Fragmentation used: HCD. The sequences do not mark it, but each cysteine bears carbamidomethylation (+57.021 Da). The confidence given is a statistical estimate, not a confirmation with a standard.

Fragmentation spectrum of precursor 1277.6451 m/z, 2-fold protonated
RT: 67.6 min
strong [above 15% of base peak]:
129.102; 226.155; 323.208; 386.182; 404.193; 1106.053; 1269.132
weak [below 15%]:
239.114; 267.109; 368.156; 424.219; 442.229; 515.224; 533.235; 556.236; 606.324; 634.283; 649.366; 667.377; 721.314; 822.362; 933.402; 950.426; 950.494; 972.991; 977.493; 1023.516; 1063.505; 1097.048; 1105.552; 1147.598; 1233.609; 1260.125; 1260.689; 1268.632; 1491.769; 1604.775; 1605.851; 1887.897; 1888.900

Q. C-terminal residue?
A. That is phenylalanine (F).

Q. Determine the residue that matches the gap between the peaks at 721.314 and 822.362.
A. Observed difference: 101.048. Matching residue: threonine (T). Residue mass: 101.048.

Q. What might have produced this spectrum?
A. ESKPPKPADEEIGIIQTSTEHTF (confidence 99%)

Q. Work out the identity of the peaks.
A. 404.193 (y3), 533.235 (y4), 634.283 (y5), 721.314 (y6), 822.362 (y7), 950.426 (y8), 1063.505 (y9), 1233.609 (y11), 1604.775 (y14), 1887.897 (y17), 1105.552 (y20^2+), 442.229 (b4), 667.377 (b6), 950.494 (b9), 1491.769 (b14), 386.182 (y3-18), 515.224 (y4-18), 933.402 (y8-17), 1097.048 (y20-17^2+), 424.219 (b4-18), 649.366 (b6-18), 1268.632 (parent-18^2+), 1269.132 (parent-17^2+), 226.155 (KP internal), 239.114 (HT internal), 267.109 (EH internal), 323.208 (KPP internal), 368.156 (TEH internal), 606.324 (PPKPAD internal), 1106.053 (y20^2+ 13C), 1888.900 (y17 13C)

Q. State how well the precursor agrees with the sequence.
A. Expected m/z 1277.6372; deviation +6.2 ppm.

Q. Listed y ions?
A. y3, y4, y5, y6, y7, y8, y9, y11, y14, y17 and y20.

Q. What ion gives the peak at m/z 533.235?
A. What appears at m/z 533.235 is y4, namely the last 4 residues (EHTF), charge 1+.

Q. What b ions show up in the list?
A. b4, b6, b9 and b14.